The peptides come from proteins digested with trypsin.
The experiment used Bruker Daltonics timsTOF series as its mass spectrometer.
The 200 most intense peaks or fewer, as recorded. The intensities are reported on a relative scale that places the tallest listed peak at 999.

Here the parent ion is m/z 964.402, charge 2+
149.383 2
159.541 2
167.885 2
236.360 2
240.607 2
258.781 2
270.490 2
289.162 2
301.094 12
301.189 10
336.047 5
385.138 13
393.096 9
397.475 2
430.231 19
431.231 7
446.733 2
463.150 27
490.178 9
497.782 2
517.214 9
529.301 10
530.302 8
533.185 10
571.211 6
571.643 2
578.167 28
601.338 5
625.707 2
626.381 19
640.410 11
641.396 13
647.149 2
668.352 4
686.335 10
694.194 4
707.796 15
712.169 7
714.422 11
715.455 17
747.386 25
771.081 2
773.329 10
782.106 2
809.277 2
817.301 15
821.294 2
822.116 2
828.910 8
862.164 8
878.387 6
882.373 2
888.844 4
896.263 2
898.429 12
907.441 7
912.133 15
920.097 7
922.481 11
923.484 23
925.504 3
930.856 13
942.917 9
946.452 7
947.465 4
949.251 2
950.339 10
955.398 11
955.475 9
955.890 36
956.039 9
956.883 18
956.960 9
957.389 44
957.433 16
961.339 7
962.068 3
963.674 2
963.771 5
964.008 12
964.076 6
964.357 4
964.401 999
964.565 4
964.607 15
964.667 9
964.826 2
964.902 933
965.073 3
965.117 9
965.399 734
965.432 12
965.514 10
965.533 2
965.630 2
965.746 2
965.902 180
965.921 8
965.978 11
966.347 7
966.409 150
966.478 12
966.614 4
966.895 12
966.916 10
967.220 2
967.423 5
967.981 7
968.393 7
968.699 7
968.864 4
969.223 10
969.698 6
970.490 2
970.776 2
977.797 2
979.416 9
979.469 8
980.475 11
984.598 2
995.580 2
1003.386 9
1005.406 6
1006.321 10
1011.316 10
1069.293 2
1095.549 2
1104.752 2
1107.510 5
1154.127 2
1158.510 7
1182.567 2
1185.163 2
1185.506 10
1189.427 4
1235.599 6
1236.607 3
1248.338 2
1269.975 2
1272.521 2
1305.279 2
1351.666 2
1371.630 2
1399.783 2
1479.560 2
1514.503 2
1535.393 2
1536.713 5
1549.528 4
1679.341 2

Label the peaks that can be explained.
mz,ion
301.189,y3+
430.231,y4+
431.231,y4+ 13C
463.150,b4+
529.301,y5+
578.167,b5+
821.294,b7+
907.441,y8+
950.339,b8+
955.398,p-H2O++
955.890,p-NH3++
964.401,p++
1107.510,y10+
1235.599,y11+
1236.607,y11+ 13C
1536.713,y14+

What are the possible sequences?
C(cam)C(cam)AADDKEAC(cam)FAVEGPK
Match confidence: confident, 99%
Could also be: n/a

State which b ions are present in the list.
b4, b5, b7 and b8.

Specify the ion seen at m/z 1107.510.
Peak m/z 1107.510 -> y10+: the last 10 residues (EACFAVEGPK), charge 1+.

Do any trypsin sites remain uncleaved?
1 altogether: after K7.